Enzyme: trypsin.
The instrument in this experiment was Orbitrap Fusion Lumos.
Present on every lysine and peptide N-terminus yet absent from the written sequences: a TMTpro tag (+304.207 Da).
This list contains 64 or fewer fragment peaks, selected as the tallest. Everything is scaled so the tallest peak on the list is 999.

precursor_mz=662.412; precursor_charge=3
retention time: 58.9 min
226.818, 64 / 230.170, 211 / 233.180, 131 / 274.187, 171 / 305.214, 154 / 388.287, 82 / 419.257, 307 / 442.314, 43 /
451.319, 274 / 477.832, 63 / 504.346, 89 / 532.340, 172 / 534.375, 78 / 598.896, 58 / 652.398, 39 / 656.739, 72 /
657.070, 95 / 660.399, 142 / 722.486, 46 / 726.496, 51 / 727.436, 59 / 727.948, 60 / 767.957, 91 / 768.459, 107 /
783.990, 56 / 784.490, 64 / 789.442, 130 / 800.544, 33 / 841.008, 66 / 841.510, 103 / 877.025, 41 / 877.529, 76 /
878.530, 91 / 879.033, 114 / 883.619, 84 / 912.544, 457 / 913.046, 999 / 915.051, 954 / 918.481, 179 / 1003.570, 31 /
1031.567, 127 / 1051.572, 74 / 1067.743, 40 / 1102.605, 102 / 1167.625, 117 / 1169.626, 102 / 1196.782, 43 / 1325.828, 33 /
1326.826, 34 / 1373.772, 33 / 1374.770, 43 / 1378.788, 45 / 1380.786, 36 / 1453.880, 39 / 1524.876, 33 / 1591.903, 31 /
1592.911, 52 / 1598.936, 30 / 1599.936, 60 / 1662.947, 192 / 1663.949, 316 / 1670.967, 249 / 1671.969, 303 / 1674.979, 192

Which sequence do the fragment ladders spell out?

At charge 3+, a precursor m/z of 662.412 gives a neutral mass of 1984.214 Da.

y series, read from the C-terminus, beginning at water plus a proton (19.018):
y1 451.319: +432.301 = K(+304.21)
y2 883.619: +432.300 = K(+304.21)
y4 1067.743: +184.124 = a gap that may be A + L/I (this step gives no order)
y5 1196.782: +129.039 = E
y6 1325.828: +129.046 = E
y7 1453.880: +128.052 = Q
Mass difference, last y ion to MH+: 531.34 = a gap that may be A + R, or L/I + N, or Q + V, after taking off the terminal +304.21 (this step gives no order)

b series, reading in from the N-terminus, initial value a proton (1.007):
b1 419.257: +418.250 = N with the terminal +304.21
b2 532.340: +113.083 = L/I
b3 660.399: +128.059 = Q
b4 789.442: +129.043 = E
b5 918.481: +129.039 = E
b6 1031.567: +113.086 = L/I
b7 1102.605: +71.038 = A
Taking water and the last b ion from MH+ leaves 864.61 = maybe K(+304.21) + K(+304.21)

So the match is NIQEELAKK, and its mass works out to 1984.214 Da. Caveat: nothing in these steps tells L from I.

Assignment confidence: 99%
Peak labels: 419.26 is b1+; 451.32 is y1+; 918.48 is b5+; 532.34 is b2+; 305.21 is cleaved tag; 660.40 is b3+; 789.44 is b4+; 1031.57 is b6+; 768.46 is b8++ isotope; 1102.61 is b7+; 657.07 is p-NH3+++ isotope; 767.96 is b8++; 504.35 is a2+; 883.62 is y2+; 534.38 is y4++; 656.74 is p-NH3+++; 784.49 is y8++ isotope; 477.83 is y3++; 598.90 is y5++; 783.99 is y8++; 1196.78 is y5+; 442.31 is y2++; 1067.74 is y4+; 1453.88 is y7+; 1326.83 is y6+ isotope; 1325.83 is y6+; 1003.57 is a6+